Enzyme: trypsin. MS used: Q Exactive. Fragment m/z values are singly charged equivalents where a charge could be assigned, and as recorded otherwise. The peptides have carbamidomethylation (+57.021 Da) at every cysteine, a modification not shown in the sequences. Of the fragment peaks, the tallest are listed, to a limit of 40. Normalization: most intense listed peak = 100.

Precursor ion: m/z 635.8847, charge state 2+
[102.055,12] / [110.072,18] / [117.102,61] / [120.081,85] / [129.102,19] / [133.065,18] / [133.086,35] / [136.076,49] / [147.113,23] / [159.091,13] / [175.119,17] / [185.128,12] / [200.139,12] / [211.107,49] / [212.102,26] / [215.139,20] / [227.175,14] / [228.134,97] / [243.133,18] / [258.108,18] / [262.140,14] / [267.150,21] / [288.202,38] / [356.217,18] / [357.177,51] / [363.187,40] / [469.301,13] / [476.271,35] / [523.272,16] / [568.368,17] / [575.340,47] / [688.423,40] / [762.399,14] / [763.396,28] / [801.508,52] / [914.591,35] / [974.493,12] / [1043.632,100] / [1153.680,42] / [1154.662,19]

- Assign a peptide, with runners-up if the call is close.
  1) VQEILIVITDK - 99%

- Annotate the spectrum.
  102.06: imm(E)
129.10: y1-H2O
147.11: y1
200.14: a2
211.11: b2-NH3
215.14: int. IT
227.18: int. IL
228.13: b2
243.13: int. EI
258.11: int. QE
262.14: y2
356.22: int. EIL
357.18: b3
363.19: y3
469.30: int. EILI
476.27: y4
575.34: y5
688.42: y6
801.51: y7
914.59: y8
1043.63: y9
1153.68: y10-H2O
1154.66: y10-NH3

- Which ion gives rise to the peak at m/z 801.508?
  m/z: 801.508 | Ion: y7 | Description: the last 7 residues (LIVITDK), charge 1+